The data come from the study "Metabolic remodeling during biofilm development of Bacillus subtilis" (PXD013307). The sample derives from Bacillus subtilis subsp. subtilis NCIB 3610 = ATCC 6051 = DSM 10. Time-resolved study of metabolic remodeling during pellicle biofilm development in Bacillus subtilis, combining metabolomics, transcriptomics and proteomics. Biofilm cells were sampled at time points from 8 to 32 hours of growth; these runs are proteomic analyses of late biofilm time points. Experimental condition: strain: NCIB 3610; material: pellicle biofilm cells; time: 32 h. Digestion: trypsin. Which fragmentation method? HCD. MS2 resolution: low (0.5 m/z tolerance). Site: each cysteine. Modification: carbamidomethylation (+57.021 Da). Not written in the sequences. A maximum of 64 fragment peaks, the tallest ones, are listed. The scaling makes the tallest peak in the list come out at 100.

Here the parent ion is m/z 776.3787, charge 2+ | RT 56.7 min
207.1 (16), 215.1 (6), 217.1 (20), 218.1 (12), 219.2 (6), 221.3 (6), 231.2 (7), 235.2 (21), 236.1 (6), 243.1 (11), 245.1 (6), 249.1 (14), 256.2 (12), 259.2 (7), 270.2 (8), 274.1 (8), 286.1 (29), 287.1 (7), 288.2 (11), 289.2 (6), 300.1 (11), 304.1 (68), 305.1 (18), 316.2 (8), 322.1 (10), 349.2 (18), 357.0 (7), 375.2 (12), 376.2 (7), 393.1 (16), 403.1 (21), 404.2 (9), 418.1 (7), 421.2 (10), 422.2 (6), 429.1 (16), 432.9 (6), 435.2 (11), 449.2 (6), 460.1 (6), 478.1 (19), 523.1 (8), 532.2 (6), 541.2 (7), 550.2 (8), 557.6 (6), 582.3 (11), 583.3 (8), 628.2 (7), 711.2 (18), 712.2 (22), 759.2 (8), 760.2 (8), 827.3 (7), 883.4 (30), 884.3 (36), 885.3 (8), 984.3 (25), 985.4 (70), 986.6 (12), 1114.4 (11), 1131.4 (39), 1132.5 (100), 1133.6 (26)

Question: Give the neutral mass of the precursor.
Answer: Evaluating 2 × (m/z − 1.00728) gives 1550.743 Da.

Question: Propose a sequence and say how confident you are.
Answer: FSSVFTGDEFFLR - near certain

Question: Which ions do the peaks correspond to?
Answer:
* 207.1 = a2
* 217.1 = b2-H2O
* 235.2 = b2
* 288.2 = y2
* 304.1 = b3-H2O
* 322.1 = b3
* 393.1 = a4
* 403.1 = b4-H2O
* 418.1 = y3-NH3
* 421.2 = b4
* 435.2 = y3
* 550.2 = b5-H2O
* 582.3 = y4
* 711.2 = y5
* 883.4 = y7
* 984.3 = y8
* 1114.4 = y9-NH3
* 1131.4 = y9